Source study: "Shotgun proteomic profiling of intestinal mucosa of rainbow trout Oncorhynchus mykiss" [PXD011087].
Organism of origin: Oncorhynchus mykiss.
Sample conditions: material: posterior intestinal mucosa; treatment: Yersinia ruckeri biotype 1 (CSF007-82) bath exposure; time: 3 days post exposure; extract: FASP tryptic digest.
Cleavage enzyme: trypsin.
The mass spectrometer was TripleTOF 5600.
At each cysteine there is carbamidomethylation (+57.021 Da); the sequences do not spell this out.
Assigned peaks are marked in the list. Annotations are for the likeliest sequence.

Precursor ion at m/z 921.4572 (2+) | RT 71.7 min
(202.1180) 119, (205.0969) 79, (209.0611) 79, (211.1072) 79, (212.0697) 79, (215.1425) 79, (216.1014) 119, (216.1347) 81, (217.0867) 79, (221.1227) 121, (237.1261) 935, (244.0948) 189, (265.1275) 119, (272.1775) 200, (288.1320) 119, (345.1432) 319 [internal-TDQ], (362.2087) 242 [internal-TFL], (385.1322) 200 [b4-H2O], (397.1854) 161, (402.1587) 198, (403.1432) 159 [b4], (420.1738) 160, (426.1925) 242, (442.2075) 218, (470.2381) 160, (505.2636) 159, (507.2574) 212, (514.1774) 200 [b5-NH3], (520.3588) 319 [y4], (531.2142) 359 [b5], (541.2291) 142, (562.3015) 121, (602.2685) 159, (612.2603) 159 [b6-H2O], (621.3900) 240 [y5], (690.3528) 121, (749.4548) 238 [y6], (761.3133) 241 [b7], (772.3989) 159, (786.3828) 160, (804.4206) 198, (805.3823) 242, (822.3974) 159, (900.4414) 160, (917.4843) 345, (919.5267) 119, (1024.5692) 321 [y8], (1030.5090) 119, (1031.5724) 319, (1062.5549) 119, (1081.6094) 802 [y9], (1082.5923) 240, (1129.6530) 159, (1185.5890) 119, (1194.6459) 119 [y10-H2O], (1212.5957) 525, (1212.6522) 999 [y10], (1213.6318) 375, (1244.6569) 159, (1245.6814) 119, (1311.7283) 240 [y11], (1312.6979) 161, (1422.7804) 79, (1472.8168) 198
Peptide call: ADTDQVMGFQQTFLLK
Certainty: 99%
PTMs: none
Chemical formula: C82H128N20O26S
Calculated mass: 1840.9029 Da
Precursor error: -1.7 ppm
Intensity explained: 37%
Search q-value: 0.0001
Source protein: Nuclear transport factor 2 (NTF2, C1BI16)
Position in protein: 91-106
Taxon: Oncorhynchus mykiss
Precursor neutral mass: 1840.900 Da
Order not fixed by the main ion series: A1-D4, F9-Q10, F13-K16